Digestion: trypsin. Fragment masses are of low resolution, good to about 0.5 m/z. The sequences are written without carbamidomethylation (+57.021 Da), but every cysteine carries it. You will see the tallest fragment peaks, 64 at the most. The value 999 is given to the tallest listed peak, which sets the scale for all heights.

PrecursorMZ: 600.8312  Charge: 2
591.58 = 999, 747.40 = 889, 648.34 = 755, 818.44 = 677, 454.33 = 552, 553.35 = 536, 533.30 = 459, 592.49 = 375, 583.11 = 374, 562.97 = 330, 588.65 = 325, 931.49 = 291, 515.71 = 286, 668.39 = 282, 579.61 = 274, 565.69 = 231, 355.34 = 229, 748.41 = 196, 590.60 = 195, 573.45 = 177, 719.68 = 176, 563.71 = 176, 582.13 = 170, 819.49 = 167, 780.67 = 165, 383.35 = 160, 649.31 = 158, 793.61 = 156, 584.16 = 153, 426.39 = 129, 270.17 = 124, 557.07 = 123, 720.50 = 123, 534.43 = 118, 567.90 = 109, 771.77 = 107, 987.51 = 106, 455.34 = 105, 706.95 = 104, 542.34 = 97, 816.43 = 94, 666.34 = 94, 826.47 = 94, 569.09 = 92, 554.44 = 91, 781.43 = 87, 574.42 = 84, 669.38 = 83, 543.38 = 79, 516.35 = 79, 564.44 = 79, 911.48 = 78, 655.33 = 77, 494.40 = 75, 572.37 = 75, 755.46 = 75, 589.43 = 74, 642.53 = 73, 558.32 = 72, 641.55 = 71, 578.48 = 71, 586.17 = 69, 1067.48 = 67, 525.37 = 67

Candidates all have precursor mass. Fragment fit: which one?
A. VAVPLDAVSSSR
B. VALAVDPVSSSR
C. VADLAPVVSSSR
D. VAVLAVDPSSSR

Select D (VAVLAVDPSSSR). b and y ions matched: 4 for A, 6 for B, 2 for C and 11 for D.

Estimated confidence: 99%
Marked peaks:
533.30	y5
648.34	y6
747.40	y7
818.44	y8
931.49	y9
270.17	b3
383.35	b4
454.33	b5
553.35	b6
668.39	b7
355.34	a4
426.39	a5
525.37	a6
911.48	a10
591.58	prec-H2O²⁺
455.34	b5 iso1
534.43	y5 iso1
554.44	b6 iso1
649.31	y6 iso1
669.38	b7 iso1
748.41	y7 iso1
819.49	y8 iso1